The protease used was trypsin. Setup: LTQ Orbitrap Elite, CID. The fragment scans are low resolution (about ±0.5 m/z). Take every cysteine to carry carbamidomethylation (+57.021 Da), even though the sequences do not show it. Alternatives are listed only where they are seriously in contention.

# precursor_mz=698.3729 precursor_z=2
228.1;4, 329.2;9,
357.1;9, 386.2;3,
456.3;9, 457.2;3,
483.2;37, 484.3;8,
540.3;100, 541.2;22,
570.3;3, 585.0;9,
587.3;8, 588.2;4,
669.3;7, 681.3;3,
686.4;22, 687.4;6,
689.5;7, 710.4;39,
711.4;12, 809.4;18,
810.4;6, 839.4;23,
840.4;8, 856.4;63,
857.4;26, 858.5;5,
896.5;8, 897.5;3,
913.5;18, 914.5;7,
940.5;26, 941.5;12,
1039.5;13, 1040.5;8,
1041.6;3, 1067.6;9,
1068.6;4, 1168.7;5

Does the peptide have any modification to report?
Yes, it carries acetylation on K7.

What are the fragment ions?
540.3 = y6; 856.4 = b7; 710.4 = y7; 483.2 = y5; 857.4 = b7 13C; 940.5 = y9; 839.4 = b7-NH3; 686.4 = b6; 541.2 = y6 13C; 809.4 = y8; 913.5 = b8; 1039.5 = y10; 711.4 = y7 13C; 941.5 = y9 13C; 1067.6 = b10; 585.0 = y11^2+; 357.1 = b3; 329.2 = y3 or a3; 456.3 = b4; 484.3 = y5 13C; 1040.5 = y10 13C; 587.3 = b5; 896.5 = b8-NH3; 840.4 = b7-NH3 13C; 914.5 = b8 13C; 689.5 = prec-H2O^2+; 669.3 = b6-NH3; 810.4 = y8 13C; 687.4 = b6 13C; 1168.7 = y11; 228.1 = b2; 1068.6 = b10 13C; 588.2 = b5 13C; 570.3 = b5-NH3; 897.5 = b8-NH3 13C; 457.2 = b4 13C; 386.2 = y4

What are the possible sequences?
NLEVMVK(+42.01)GPGPGR - 99%

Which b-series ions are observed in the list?
b2, b3, b4, b5, b6, b7, b8 and b10.

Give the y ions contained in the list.
y4, y5, y6, y7, y8, y9, y10 and y11.